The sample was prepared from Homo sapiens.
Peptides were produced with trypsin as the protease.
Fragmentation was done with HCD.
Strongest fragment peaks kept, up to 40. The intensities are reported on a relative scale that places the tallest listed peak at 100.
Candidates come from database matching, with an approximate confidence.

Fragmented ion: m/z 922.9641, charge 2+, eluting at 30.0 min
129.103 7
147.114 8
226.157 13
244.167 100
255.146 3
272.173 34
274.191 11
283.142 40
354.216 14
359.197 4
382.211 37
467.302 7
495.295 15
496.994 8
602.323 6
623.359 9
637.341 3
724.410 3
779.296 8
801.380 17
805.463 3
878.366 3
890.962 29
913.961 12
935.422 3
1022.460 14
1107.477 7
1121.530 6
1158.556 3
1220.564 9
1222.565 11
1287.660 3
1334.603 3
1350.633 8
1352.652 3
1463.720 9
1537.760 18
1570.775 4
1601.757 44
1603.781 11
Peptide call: PGQVIQTVSAM(+15.99)DKDDPK
Confidence: near certain, 99%
Mods: oxidation on M11
Elemental formula: C77H129N21O29S
Mass error: +8.2 ppm
Protein match: Cadherin-8 (CDH8, P55286)
Position in protein: 510-526
Observed mass: 1843.914 Da
Peaks accounted for: y1-H2O (129.103), y1 (147.114), y2-H2O (226.157), y2 (244.167), a3 (255.146), b3 (283.142), a4 (354.216), y3 (359.197), b4 (382.211), a5 (467.302), b5 (495.295), y5 (602.323), b6 (623.359), b7 (724.410), b15++ (801.380), b8-H2O (805.463), p-CH4SO++ (890.962), p-H2O++ (913.961), y8 (935.422), y9 (1022.460), y10 (1121.530), y11 (1222.565), y12 (1350.633), y13 (1463.720), b15-CH4SO (1537.760), b15 (1601.757)